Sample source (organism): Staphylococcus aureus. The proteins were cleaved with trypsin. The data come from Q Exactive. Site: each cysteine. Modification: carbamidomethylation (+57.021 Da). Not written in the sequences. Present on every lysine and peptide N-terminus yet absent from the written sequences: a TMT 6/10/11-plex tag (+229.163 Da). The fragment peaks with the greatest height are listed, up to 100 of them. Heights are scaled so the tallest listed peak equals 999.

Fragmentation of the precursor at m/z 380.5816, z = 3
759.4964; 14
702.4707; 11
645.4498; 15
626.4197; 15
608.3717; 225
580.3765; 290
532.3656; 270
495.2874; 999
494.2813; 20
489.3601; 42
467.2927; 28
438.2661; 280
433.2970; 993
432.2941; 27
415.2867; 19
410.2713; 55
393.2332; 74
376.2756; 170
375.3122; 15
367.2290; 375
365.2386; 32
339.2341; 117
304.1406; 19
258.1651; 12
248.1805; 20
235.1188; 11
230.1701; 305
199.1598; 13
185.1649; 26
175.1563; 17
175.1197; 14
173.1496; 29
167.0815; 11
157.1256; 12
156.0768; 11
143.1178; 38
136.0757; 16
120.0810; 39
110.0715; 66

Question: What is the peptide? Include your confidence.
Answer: HAGLVGK
Probability correct: 0.99

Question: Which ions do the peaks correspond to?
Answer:
495.29	b(3)+
433.30	y(2)+
367.23	b(1)+
230.17	whole tag
580.38	a(4)+
438.27	b(2)+
532.37	y(3)+
608.37	b(4)+
376.28	y(1)+
339.23	a(1)+
110.07	immonium H
410.27	a(2)+
467.29	a(3)+
415.29	y(2)-H2O+
645.45	y(4)+
702.47	y(5)+

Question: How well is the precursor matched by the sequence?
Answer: A theoretical m/z of 380.5816 puts the error at +0.1 ppm.

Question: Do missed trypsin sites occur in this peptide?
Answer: The peptide contains none.